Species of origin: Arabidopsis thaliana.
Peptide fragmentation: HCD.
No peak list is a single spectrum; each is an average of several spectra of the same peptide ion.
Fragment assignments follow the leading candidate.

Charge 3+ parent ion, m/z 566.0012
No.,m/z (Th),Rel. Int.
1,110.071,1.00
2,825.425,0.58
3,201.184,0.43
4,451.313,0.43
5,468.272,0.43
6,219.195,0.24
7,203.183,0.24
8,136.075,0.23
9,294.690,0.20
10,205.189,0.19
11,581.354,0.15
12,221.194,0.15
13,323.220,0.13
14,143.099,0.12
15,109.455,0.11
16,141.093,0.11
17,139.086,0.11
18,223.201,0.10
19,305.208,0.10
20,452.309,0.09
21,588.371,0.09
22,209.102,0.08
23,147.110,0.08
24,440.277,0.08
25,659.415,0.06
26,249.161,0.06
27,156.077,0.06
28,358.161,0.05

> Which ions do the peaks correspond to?
| m/z | ion |
|---|---|
| 110.071 | imm H |
| 825.425 | b4 |
| 451.313 | y1 |
| 468.272 | b1 |
| 136.075 | imm Y |
| 294.690 | y2++ |
| 581.354 | b2 |
| 305.208 | whole tag |
| 452.309 | y1 isotope |
| 588.371 | y2 |
| 209.102 | internal-AH |
| 440.277 | a1 |
| 659.415 | y3 |
| 358.161 | internal-LED |

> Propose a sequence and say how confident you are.
#1 (+304.21)-YLEDVIAHK(+304.21): 0.99

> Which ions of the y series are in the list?
y1, y2 and y3.

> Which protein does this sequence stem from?
Large ribosomal subunit protein uL22z (RPL17A, Q93VI3), residues 47 to 55; the same sequence is also encoded elsewhere (other genes: 1).